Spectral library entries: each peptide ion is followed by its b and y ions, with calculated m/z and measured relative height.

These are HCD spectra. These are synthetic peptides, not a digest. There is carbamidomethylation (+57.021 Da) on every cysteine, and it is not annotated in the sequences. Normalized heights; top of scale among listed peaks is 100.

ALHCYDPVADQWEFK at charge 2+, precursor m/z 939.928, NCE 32
322.187 | 100.0 (b3)
1119.547 | 86.0 (y9)
760.308 | 53.0 (b6)
294.181 | 52.0 (y2)
847.867 | 44.0 (y13++)
482.218 | 30.0 (b4)
1557.668 | 24.0 (y12)
609.303 | 23.0 (y4)
737.362 | 23.0 (y5)
1397.637 | 23.0 (y11)
1234.574 | 22.0 (y10)
147.113 | 20.0 (y1)
923.426 | 20.0 (y7)
852.389 | 18.0 (y6)
423.224 | 14.0 (y3)
645.281 | 13.0 (b5)
956.429 | 13.0 (b8)
1270.552 | 13.0 (b11)
1142.494 | 9.0 (b10)
1027.467 | 8.0 (b9)
1585.674 | 5.0 (b13)
1456.631 | 4.0 (b12)
429.184 | 3.0 (b7++)
571.750 | 3.0 (b10++)
857.361 | 3.0 (b7)
904.409 | 3.0 (y14++)
1022.494 | 3.0 (y8)
478.718 | 2.0 (b8++)
514.237 | 2.0 (b9++)
635.780 | 2.0 (b11++)
728.819 | 2.0 (b12++)
185.128 | 1.0 (b2)
1694.727 | 1.0 (y13)
1732.742 | 1.0 (b14)

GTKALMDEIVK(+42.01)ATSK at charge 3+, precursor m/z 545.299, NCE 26
675.404 | 100.0 (y6)
576.335 | 60.0 (y5)
846.403 | 59.0 (b8)
338.205 | 30.0 (y6++)
959.487 | 28.0 (b9)
788.488 | 23.0 (y7)
406.230 | 20.0 (y4)
423.705 | 12.0 (b8++)
394.747 | 11.0 (y7++)
650.352 | 11.0 (b12++)
471.293 | 10.0 (b5)
717.360 | 10.0 (b7)
147.113 | 5.0 (y1)
335.193 | 5.0 (y3)
602.333 | 5.0 (b6)
288.671 | 4.0 (y5++)
1058.555 | 4.0 (b10)
234.145 | 3.0 (y2)

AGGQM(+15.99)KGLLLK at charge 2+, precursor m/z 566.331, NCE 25
872.466 | 100.0 (b9)
147.113 | 88.0 (y1)
985.550 | 73.0 (b10)
260.197 | 66.0 (y2)
502.302 | 59.0 (y9++)
530.813 | 57.0 (y10++)
759.382 | 36.0 (b8)
543.386 | 34.0 (y5)
436.737 | 25.0 (b9++)
818.517 | 23.0 (y7)
373.281 | 20.0 (y3)
671.481 | 19.0 (y6)
589.276 | 14.0 (b6)
493.279 | 12.0 (b10++)
314.146 | 10.0 (b4)
461.181 | 9.0 (b5)
473.791 | 9.0 (y8++)
186.087 | 8.0 (b3)
129.066 | 3.0 (b2)
380.195 | 3.0 (b8++)
486.365 | 3.0 (y4)
646.298 | 3.0 (b7)